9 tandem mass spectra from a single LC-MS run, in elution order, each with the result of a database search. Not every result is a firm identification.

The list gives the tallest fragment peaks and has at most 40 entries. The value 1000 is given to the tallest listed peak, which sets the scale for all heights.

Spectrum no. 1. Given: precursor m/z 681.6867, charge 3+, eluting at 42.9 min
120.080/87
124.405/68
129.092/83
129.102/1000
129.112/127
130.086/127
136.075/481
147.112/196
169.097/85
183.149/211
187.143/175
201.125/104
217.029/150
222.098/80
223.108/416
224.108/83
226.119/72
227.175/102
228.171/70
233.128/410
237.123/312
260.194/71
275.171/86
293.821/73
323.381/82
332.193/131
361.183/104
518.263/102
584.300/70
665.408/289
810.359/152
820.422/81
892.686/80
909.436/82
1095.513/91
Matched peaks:
ion	m/z
y1-H2O	129.102
y1-NH3	130.086
immonium Y	136.075
y1	147.112
y2-NH3	201.125
b2	228.171
y3	275.171
y4	332.193
y6	518.263
y8	810.359
y9	909.436
y11	1095.513
Sequence: KVVDVGGGVHSVVYEGEGGAK
Match confidence: 0.90
Alternatives: nothing close
Explained intensity: 44%
Observed mass: 2042.038 Da

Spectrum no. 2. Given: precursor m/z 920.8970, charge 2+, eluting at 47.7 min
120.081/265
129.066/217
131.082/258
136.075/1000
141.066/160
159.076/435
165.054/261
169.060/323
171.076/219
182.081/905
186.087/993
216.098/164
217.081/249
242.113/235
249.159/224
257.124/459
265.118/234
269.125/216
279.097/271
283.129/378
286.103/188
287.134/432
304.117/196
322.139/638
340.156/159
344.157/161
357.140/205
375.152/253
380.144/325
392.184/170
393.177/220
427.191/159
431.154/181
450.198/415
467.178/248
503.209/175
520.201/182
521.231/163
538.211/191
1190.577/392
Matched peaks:
ion	m/z
int AG	129.066
int AS-CO	131.082
immonium Y	136.075
int AS-H2O	141.066
int AS	159.076
b2-NH3	169.060
y1	182.081
b2	186.087
int SAG	216.098
int TD	217.081
b3	257.124
y2-H2O	265.118
int QAS-H2O	269.125
int DY	279.097
y2	283.129
int QAS	287.134
y3-H2O	322.139
b4	344.157
int ASTD	375.152
int TDY	380.144
int DYI	392.184
y4-H2O	393.177
b5-H2O	427.191
y5-H2O	450.198
int STDY	467.178
y6-H2O	521.231
Sequence: GQASTDYIYDTSAGAGTY
Match confidence: 0.90
Alternatives: nothing close
Explained intensity: 75%
Observed mass: 1839.779 Da

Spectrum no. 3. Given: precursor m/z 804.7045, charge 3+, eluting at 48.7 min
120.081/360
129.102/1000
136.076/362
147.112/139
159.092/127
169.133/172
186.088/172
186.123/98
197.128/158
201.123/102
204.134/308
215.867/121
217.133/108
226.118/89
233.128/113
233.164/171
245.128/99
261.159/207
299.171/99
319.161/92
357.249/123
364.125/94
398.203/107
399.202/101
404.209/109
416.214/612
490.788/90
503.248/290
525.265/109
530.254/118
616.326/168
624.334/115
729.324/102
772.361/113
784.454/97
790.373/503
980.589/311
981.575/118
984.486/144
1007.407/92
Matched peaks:
ion	m/z
immonium F	120.081
y1-H2O	129.102
immonium Y	136.076
y1	147.112
int NA	186.088
y2-H2O	186.123
int LS	201.123
y2	204.134
int PF-CO	217.133
b2-NH3	226.118
int PF	245.128
y3	319.161
y4-H2O	398.203
int PPFG	399.202
y4	416.214
y5	503.248
b5	530.254
y6	616.326
b7-H2O	772.361
b7	790.373
b9	984.486
Sequence: KNAESPYPPFGGASDYDLSPDGK
Match confidence: 0.90
Alternatives: nothing close
Explained intensity: 67%
Observed mass: 2411.092 Da

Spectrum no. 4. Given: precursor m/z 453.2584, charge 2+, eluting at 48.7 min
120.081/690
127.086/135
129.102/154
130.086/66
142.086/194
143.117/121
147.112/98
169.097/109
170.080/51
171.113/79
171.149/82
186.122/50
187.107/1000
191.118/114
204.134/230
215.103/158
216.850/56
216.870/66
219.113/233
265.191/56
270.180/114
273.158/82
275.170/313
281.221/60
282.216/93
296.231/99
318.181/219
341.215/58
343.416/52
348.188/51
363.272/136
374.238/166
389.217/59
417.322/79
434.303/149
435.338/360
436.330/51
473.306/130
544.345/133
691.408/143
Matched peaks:
ion	m/z
immonium F	120.081
y1-H2O	129.102
y1-NH3	130.086
int AV-CO	143.117
y1	147.112
int AV	171.113
y2-H2O	186.122
a2	187.107
int FA-CO	191.118
y2	204.134
b2	215.103
int FA	219.113
int AVV	270.180
y3	275.170
int VFA	318.181
int AVVA	341.215
y4	374.238
y5	473.306
y6	544.345
y7	691.408
Sequence: DVFAVVAGK
Match confidence: 0.99
Alternatives: nothing close
Explained intensity: 68%
Observed mass: 904.502 Da

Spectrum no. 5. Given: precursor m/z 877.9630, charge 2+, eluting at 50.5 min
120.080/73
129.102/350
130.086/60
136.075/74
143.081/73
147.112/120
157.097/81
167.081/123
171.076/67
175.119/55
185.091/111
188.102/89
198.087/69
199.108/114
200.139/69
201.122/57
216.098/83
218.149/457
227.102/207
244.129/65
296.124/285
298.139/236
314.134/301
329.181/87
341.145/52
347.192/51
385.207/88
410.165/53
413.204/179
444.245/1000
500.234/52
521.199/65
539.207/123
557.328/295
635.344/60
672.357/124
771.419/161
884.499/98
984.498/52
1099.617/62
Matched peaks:
ion	m/z
y1-H2O	129.102
y1-NH3	130.086
y1	147.112
a2	188.102
b2-H2O	198.087
int TP	199.108
y2-H2O	200.139
y2-NH3	201.122
b2	216.098
y2	218.149
int PE	227.102
b3-NH3	296.124
int PEA	298.139
int TPS(+27.99)	314.134
y3-H2O	329.181
y3	347.192
b4-H2O	410.165
y4	444.245
b5-H2O	539.207
y5	557.328
y6	672.357
y7	771.419
y8	884.499
b9	984.498
Sequence: NTPS(+27.99)EVSKIVDIPEAK
Match confidence: 0.45
Alternatives: (+27.99)-NTPSEVSKIVDIPEAK (prob. 0.40)
The peaks do not settle the modification site.
Observed mass: 1753.911 Da

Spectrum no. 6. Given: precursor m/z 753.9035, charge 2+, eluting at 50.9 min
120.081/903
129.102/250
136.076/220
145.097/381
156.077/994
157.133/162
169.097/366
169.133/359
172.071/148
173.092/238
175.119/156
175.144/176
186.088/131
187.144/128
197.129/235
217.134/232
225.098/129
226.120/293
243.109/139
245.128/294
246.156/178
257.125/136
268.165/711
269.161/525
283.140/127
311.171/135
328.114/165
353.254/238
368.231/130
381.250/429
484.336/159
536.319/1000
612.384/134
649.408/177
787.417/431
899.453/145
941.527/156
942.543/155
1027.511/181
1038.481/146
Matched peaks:
ion	m/z
a2	145.097
y1	156.077
b2	173.092
int AQG	257.125
int PAV	268.165
y2	269.161
b3-H2O	283.140
y3	368.231
int LPAV	381.250
y5	536.319
y6	649.408
Sequence: TAQGADSNLLPAVIH
Match confidence: 0.70
Alternatives: nothing close
Observed mass: 1505.792 Da

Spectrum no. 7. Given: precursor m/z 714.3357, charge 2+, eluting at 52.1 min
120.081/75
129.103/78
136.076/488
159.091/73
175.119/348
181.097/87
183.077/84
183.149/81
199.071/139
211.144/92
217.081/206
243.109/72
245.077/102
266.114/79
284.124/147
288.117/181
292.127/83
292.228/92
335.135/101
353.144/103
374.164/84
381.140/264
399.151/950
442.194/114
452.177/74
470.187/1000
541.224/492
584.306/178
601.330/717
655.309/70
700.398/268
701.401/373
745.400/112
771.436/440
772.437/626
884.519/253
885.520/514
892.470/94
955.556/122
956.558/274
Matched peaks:
ion	m/z
immonium F	120.081
y1-H2O	129.103
immonium Y	136.076
immonium W	159.091
a2	217.081
b2	245.077
y6	745.400
y7	892.470
Sequence: EDYQFGWNQLK
Match confidence: 0.45
Alternatives: nothing close
Observed mass: 1426.657 Da

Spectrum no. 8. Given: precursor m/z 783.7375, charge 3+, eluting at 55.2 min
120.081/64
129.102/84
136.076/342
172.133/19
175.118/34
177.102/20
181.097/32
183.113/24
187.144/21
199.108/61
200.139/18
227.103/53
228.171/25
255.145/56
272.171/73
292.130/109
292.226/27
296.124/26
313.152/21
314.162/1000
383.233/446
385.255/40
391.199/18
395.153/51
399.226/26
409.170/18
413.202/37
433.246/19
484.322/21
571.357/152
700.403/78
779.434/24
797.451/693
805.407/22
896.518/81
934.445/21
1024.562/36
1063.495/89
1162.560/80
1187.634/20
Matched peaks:
ion	m/z
immonium Y	136.076
y1	175.118
int PE-CO	199.108
int PE	227.103
b2	228.171
y2-NH3	255.145
y2	272.171
int YQ	292.130
y3	385.255
int VYQ	391.199
y7++	399.226
int VPES	413.202
y4	484.322
y5	571.357
y6	700.403
y7-H2O	779.434
y7	797.451
b7	805.407
y8	896.518
b8	934.445
y9	1024.562
b9	1063.495
b10	1162.560
y10	1187.634
Sequence: VKIYDADEEVYQVPESVLPR
Match confidence: 0.99
Alternatives: nothing close
Explained intensity: 54%
Observed mass: 2348.191 Da

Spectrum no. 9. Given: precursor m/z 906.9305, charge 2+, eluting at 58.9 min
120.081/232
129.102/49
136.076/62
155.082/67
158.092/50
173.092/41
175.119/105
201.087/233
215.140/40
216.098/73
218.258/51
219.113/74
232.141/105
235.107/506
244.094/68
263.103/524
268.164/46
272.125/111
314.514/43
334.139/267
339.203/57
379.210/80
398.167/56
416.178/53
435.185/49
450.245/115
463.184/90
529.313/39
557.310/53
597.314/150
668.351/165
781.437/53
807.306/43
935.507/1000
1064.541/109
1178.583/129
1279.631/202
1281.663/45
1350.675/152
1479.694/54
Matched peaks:
ion	m/z
immonium F	120.081
int PG	155.082
y1-NH3	158.092
int AT	173.092
y1	175.119
int AE	201.087
int TN	216.098
int FA	219.113
y2	232.141
a2	235.107
int NE	244.094
b2	263.103
int PGL	268.164
int AEA	272.125
b3	334.139
int PGLA	339.203
y3	379.210
int NEPG	398.167
int EATN	416.178
a4	435.185
y4	450.245
b4	463.184
int PGLAFA	557.310
y5	597.314
y6	668.351
y7	781.437
y9	935.507
y10	1064.541
y11	1178.583
y12	1279.631
y13	1350.675
Sequence: DFAEATNEPGLAFAFGR
Match confidence: 0.99
Alternatives: nothing close
Explained intensity: 92%
Observed mass: 1811.846 Da

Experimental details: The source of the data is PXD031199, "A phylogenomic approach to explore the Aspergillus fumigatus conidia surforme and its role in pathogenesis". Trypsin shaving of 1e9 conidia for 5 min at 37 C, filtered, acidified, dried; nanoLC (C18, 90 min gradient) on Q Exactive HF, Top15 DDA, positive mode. Sample conditions: material: conidial surface peptides (trypsin shaving); medium: potato dextrose agar. Digest: trypsin. Measured on Q Exactive HF.